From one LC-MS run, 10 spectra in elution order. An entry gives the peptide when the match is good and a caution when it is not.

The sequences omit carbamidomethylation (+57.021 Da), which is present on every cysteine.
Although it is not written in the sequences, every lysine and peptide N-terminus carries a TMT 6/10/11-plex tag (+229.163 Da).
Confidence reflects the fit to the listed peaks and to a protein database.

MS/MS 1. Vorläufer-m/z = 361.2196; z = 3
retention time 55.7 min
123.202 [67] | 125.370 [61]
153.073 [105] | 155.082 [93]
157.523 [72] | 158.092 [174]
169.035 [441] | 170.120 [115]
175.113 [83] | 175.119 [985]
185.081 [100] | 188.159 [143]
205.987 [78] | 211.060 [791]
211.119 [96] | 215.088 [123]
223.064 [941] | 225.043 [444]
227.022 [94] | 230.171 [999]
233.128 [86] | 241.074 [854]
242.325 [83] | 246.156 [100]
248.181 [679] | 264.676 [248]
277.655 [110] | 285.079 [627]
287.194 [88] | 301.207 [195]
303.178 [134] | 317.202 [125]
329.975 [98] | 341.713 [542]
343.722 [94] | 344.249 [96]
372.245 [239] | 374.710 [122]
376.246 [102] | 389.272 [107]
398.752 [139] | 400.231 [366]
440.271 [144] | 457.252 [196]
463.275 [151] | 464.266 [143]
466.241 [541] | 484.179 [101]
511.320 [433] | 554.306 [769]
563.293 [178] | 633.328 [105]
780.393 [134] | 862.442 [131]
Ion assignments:
y1 +R: 175.119
y2 +Q: 303.178
y3 +P: 400.231
y4 +G: 457.252
y5 +P: 554.306
y5^2: 277.655
b1 +A: 301.207
b2 +A: 372.245
b3^2 +R: 264.676
b5^2 +PG: 341.713
y1-NH3: 158.092
b3-NH3: 511.320
a2: 344.249
tag ion: 230.171
Top hit: AARPGPQR
How sure: very high
Molecular formula: C43[13C]4H81N16[15N]O12 | Bonds covered: 7 of 7 | Stretches of unproven order: none

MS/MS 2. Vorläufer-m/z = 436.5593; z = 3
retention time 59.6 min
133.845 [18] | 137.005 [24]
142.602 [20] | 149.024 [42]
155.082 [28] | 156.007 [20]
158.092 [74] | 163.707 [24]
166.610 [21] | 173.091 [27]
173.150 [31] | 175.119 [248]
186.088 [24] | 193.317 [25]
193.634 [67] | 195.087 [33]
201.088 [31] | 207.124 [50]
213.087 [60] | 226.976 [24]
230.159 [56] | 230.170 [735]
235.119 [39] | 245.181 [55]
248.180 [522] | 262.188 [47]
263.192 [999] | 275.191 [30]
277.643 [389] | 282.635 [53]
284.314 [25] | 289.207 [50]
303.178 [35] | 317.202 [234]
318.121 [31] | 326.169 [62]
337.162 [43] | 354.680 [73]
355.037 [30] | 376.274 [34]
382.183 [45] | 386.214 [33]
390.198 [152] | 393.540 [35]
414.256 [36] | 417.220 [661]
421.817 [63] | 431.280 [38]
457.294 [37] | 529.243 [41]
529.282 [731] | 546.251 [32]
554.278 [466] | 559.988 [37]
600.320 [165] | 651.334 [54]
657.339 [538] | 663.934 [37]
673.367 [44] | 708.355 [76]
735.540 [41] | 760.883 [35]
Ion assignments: none made
Top hit: no reliable match

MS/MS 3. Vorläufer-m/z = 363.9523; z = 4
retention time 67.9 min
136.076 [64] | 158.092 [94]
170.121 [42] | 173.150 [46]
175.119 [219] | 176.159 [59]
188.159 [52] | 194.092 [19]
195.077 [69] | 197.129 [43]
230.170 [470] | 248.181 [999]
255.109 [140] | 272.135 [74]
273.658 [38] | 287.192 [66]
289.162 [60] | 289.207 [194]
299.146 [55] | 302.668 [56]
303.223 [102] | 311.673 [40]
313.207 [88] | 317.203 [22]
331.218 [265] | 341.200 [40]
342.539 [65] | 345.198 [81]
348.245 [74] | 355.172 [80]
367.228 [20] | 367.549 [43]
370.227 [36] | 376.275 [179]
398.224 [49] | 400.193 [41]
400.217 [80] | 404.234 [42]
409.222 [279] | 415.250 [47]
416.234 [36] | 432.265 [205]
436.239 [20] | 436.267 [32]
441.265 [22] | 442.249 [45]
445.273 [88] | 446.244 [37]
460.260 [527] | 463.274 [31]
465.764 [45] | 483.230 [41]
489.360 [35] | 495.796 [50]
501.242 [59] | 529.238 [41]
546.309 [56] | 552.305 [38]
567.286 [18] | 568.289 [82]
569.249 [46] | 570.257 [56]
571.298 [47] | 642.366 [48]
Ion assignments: none made
Top hit: no peptide assigned

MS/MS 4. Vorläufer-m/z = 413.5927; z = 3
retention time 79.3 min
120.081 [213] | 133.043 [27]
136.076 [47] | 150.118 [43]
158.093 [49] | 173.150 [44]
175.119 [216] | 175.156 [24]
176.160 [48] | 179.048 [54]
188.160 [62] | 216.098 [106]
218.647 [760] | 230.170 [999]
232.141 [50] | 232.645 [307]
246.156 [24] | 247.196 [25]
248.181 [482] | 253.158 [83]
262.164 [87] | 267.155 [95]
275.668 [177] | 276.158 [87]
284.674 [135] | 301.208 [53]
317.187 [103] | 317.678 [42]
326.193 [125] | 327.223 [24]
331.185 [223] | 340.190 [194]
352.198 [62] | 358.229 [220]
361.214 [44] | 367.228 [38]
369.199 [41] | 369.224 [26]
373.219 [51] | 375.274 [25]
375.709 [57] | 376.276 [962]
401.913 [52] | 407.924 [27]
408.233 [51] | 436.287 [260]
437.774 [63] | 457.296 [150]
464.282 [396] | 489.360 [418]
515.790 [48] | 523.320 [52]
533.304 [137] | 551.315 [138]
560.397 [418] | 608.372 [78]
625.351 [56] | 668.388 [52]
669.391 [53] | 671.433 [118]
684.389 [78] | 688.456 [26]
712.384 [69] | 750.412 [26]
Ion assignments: none made
Top hit: no reliable match

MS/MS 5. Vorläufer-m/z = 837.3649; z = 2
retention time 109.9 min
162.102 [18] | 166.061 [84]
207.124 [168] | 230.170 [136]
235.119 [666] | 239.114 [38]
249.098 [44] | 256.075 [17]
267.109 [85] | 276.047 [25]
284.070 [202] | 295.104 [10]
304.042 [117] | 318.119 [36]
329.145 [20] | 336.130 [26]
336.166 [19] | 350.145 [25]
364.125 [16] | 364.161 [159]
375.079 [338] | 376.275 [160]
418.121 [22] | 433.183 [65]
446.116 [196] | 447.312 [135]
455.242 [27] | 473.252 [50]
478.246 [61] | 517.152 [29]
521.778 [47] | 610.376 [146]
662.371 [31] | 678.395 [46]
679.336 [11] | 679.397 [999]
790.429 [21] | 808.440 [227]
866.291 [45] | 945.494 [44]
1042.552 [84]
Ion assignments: none made
Top hit: none found

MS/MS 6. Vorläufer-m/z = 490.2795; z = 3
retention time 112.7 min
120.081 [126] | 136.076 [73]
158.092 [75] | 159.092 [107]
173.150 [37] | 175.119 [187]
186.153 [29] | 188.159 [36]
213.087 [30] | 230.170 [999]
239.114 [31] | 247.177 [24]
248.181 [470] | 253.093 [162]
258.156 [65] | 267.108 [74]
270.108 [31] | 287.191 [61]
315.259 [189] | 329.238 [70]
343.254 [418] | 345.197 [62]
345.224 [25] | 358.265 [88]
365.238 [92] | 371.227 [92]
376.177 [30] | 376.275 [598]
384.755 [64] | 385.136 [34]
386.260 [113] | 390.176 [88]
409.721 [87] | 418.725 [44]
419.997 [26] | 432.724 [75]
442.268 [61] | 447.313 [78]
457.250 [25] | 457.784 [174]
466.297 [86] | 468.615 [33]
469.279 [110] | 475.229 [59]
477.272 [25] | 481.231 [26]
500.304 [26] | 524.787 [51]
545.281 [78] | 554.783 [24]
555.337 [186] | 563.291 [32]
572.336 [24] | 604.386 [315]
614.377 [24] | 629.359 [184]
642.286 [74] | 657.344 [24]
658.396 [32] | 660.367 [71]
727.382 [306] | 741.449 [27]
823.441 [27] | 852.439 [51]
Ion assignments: none made
Top hit: unidentified

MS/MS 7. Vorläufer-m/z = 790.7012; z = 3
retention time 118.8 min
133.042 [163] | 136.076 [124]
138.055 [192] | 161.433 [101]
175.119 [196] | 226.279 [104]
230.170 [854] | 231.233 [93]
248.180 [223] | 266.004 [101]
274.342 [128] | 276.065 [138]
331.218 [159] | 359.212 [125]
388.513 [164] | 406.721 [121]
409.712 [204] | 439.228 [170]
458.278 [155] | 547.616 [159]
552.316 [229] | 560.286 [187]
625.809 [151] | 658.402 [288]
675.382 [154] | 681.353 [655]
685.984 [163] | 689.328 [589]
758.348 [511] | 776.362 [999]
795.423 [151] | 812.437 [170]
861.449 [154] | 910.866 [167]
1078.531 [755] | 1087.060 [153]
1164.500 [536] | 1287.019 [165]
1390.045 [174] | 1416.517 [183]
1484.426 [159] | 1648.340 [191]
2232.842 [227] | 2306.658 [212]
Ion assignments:
y1 +R: 175.119
y3 +YT: 439.228
y4 +I: 552.316
y5 +E: 681.353
y6^2 +H: 409.712
y8 +PY: 1078.531
b4: 560.286
b5 +E: 689.328
b6 +S: 776.362
b9 +LCD: 1164.500
b6-H2O: 758.348
int CD: 276.065
C(cam) immonium: 133.042
Y immonium: 136.076
tag ion: 230.170
Top hit: GGSEESLCDQPYHEIYTR
How sure: very high
Molecular formula: C98[13C]4H153N26[15N]O36S | Bonds covered: 10 of 17 | Stretches of unproven order: G1-E4, L7-D9, P11-Y12, Y16-T17

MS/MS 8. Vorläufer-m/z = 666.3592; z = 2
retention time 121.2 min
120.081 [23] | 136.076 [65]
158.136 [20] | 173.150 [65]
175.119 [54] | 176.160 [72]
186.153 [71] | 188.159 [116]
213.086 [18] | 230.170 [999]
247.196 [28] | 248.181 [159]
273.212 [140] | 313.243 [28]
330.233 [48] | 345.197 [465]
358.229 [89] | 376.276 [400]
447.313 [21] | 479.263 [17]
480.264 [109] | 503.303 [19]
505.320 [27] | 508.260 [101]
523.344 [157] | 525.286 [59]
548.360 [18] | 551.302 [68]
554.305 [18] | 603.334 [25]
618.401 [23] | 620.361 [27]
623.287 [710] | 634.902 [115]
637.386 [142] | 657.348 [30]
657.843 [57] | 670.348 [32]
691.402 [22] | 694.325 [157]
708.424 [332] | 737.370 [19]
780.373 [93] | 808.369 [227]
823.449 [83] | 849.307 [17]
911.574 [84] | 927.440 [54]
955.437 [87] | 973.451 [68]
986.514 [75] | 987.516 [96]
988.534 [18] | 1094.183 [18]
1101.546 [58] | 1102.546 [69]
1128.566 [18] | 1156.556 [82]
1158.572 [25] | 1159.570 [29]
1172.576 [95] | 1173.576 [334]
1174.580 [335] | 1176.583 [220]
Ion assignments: none made
Top hit: unassigned

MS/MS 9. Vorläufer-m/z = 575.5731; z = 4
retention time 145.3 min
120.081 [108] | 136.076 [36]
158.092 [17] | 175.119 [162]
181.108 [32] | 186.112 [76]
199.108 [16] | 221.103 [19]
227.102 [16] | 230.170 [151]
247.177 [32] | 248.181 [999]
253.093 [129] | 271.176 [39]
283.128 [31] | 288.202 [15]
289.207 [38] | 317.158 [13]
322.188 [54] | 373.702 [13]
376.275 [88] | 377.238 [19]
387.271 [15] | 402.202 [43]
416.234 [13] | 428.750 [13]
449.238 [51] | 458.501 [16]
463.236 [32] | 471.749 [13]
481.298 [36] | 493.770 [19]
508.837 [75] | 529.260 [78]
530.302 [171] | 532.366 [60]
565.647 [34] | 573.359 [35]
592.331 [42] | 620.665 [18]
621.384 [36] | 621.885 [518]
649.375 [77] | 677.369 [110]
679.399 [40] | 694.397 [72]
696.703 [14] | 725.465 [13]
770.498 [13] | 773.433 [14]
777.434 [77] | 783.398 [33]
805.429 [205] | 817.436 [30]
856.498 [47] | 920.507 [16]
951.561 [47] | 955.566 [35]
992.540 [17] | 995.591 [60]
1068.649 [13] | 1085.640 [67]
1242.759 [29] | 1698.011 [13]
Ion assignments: none made
Top hit: unidentified

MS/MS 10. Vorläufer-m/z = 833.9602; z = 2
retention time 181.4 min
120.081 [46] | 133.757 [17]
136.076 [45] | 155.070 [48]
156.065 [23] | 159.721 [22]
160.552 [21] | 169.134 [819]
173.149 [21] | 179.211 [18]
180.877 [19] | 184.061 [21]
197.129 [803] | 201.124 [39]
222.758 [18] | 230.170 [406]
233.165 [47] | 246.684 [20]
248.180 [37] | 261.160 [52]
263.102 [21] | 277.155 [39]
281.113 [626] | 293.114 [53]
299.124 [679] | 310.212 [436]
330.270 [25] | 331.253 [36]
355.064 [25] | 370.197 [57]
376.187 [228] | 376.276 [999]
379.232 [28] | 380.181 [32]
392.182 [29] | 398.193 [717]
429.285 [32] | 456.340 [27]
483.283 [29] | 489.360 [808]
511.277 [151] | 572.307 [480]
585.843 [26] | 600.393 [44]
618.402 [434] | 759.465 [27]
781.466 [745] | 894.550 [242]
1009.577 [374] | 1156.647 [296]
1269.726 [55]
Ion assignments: none made
Top hit: none found

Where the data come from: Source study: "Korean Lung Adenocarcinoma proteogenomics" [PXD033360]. This sample is of Homo sapiens origin. Recorded for this sample: material: lung tissue; clinical group: never-smoker lung adenocarcinoma without EGFR or ALK alteration; extract: tryptic peptides, high-pH reversed-phase fraction, global proteome; fraction: 7. enzyme=trypsin. Fragment spectra were generated by HCD and measured on Q Exactive.